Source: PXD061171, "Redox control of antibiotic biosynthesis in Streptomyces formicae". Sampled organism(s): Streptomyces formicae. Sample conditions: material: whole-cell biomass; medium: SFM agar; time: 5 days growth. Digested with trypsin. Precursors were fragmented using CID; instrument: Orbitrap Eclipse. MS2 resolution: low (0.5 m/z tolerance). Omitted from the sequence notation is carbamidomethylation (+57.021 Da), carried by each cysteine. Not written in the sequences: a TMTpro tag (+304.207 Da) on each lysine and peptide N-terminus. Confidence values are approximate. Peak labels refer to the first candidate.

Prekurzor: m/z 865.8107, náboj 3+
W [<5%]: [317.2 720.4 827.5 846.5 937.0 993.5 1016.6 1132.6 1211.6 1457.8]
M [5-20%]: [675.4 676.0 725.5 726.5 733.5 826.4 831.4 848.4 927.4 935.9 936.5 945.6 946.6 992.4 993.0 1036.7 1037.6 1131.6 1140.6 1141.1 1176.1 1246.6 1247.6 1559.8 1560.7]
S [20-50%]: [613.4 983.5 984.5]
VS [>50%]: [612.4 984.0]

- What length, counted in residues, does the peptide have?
  It has 22 residues.

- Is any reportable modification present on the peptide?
  No, none to report.

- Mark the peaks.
  y3 (317.2) | y6 (612.4) | y7 (725.5) | y10 (1036.7) | y13²⁺ (675.4) | b4 (733.5) | b5 (846.5) | b6 (945.6) | b7 (1016.6) | b8 (1131.6) | b9 (1246.6) | b12 (1559.8) | b15²⁺ (935.9) | b16²⁺ (993.0) | b19²⁺ (1140.6) | b16-H2O²⁺ (984.0) | y16²⁺ or y8 (826.4) | y6 M+1 (613.4) | y7 M+1 (726.5) | b6 M+1 (946.6) | y10 M+1 (1037.6) | b8 M+1 (1132.6) | b9 M+1 (1247.6) | b12 M+1 (1560.7)

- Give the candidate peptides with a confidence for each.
  1. AVEELVADDPTDPLTIPVVAAR (confidence 99%)

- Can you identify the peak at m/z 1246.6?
  The annotation at m/z 1246.6 is b9, which stands for the first 9 residues (AVEELVADD), charge 1+.

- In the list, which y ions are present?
  y3, y6, y7, y10 and y13.

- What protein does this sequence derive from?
  Transcriptional regulator, TetR family (KY5_7727c, A0A291QMU0), residues 29 to 50.

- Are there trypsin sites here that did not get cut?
  No site was missed.